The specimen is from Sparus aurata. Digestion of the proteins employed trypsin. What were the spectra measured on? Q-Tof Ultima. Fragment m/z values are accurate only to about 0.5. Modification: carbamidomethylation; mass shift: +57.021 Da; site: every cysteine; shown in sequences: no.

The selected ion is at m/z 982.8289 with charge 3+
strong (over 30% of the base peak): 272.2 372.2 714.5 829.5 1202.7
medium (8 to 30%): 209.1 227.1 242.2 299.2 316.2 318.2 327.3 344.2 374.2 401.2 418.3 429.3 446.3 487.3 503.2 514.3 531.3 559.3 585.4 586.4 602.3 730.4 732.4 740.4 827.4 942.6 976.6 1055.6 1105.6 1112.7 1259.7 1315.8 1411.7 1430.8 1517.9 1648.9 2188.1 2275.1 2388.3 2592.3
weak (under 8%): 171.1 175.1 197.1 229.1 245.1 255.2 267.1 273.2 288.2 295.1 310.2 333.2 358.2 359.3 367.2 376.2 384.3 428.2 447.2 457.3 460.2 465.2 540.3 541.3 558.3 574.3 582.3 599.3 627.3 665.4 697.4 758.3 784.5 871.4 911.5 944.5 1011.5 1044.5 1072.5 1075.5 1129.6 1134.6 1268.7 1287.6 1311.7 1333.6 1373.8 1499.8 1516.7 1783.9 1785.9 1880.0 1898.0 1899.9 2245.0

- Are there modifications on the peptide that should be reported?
  No, none to report.

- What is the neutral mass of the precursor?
  Neutral mass = 3 × (m/z − 1.00728) = 2945.465 Da.

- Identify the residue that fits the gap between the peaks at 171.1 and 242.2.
  For a gap of 71.1, the match is alanine (A), with residue mass 71.0.

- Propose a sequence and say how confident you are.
  LGALGFLSTGDEHMSGNFGLLDQVQALR (confidence 0.99)

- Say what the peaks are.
  171.1 b2, 175.1 y1, 242.2 b3, 288.2 y2, 327.3 a4, 359.3 y3, 384.3 a5, 487.3 y4, 531.3 a6, 559.3 b6, 586.4 y5, 697.4 y6-NH3, 714.5 y6, 730.4 y20^3, 829.5 y7, 942.6 y8, 1055.6 y9, 1112.7 y10, 1259.7 y11, 1287.6 y24-H2O^2, 1373.8 y12, 1411.7 b14-H2O, 1430.8 y13, 1499.8 y14-H2O, 1516.7 b15, 1517.9 y14, 1648.9 y15, 1785.9 y16, 1898.0 y17-NH3, 2188.1 y20, 2275.1 y21, 2388.3 y22, 2592.3 y24

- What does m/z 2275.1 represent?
  Peak at m/z 2275.1, assigned y21: the last 21 residues (STGDEHMSGNFGLLDQVQALR), charge 1+.

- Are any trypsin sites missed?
  No missed sites.

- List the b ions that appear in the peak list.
  b2, b3, b6 and b15.